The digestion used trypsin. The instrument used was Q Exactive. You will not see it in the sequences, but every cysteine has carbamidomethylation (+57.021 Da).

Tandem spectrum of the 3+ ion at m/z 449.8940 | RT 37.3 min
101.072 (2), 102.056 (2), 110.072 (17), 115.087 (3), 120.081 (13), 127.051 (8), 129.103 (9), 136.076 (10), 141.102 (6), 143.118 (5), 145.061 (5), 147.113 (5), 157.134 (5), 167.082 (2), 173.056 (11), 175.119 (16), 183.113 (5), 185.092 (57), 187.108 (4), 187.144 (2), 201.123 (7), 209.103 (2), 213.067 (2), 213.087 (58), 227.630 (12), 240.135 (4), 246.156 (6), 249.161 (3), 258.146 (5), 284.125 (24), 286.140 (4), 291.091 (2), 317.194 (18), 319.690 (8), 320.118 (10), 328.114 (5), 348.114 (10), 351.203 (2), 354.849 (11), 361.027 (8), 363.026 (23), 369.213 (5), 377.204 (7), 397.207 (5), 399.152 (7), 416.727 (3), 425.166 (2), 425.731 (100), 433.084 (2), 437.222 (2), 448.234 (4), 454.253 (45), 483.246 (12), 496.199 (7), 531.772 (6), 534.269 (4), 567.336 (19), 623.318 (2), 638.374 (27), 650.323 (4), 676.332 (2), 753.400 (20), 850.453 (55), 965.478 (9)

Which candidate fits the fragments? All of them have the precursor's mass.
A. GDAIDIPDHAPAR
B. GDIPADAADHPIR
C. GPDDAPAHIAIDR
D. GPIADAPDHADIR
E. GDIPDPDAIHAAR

E

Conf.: 99%
Fragment matches:
- 175.119: y1
- 246.156: y2
- 317.194: y3
- 454.253: y4
- 227.630: y4^2
- 567.336: y5
- 638.374: y6
- 319.690: y6^2
- 753.400: y7
- 377.204: y7^2
- 850.453: y8
- 425.731: y8^2
- 965.478: y9
- 483.246: y9^2
- 531.772: y10^2
- 354.849: y10^3
- 173.056: b2
- 286.140: b3
- 437.222: y4-17
- 416.727: y8-18^2
- 145.061: a2
- 258.146: a3
- 185.092: int PD-28
- 209.103: int HA
- 213.087: int PD
- 284.125: int PDA
- 328.114: int DPD
- 397.207: int PDAI
- 399.152: int DPDA
- 425.166: int PDPD
- 534.269: int PDAIH
- 110.072: imm H